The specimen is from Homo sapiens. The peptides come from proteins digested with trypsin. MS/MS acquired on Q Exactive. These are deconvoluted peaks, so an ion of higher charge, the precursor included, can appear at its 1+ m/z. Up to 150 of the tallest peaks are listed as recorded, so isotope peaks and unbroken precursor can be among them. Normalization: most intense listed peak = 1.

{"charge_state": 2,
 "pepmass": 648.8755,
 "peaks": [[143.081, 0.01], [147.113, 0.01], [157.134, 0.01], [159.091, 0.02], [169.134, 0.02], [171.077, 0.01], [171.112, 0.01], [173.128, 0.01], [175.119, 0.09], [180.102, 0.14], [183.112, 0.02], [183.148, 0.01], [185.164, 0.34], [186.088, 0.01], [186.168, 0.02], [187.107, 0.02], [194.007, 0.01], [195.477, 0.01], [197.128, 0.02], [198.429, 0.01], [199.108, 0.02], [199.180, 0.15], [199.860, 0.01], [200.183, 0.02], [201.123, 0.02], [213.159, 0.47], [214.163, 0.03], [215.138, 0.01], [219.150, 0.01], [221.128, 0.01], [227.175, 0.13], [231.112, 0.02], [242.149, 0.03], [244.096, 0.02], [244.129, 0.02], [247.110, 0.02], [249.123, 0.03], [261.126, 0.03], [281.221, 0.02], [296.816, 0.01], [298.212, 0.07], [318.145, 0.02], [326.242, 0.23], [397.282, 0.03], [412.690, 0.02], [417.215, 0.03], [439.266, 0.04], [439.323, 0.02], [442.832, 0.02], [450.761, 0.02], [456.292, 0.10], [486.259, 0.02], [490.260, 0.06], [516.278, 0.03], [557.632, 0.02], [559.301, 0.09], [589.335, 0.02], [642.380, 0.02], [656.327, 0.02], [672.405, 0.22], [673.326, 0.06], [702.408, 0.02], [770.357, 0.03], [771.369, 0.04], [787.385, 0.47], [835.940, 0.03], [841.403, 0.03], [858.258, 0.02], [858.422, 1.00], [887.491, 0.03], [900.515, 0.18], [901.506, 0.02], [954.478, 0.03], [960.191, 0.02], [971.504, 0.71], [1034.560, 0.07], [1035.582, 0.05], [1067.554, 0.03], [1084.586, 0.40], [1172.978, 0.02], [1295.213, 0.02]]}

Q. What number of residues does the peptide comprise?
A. It contains 12 residues.

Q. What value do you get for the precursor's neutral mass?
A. Multiplying (m/z − 1.00728) by 2 gives a neutral mass of 1295.736 Da.

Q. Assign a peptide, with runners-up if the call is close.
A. LVILANNCPALR
Estimated confidence: 99%

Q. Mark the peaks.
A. 175.12 (y(1)); 456.29 (y(4)); 559.30 (y(5)); 787.39 (y(7)); 858.42 (y(8)); 971.50 (y(9)); 486.26 (y(9)++); 1084.59 (y(10)); 213.16 (b(2)); 326.24 (b(3)); 439.32 (b(4)); 439.27 (y(4)-NH3); 770.36 (y(7)-NH3); 841.40 (y(8)-NH3); 954.48 (y(9)-NH3); 1067.55 (y(10)-NH3); 185.16 (a(2)); 186.09 (internal AN); 199.18 (internal IL-CO); 227.18 (internal IL); 298.21 (internal ILA); 397.28 (internal VILA); 186.17 (a(2) isotope); 200.18 (internal IL-CO isotope); 214.16 (b(2) isotope)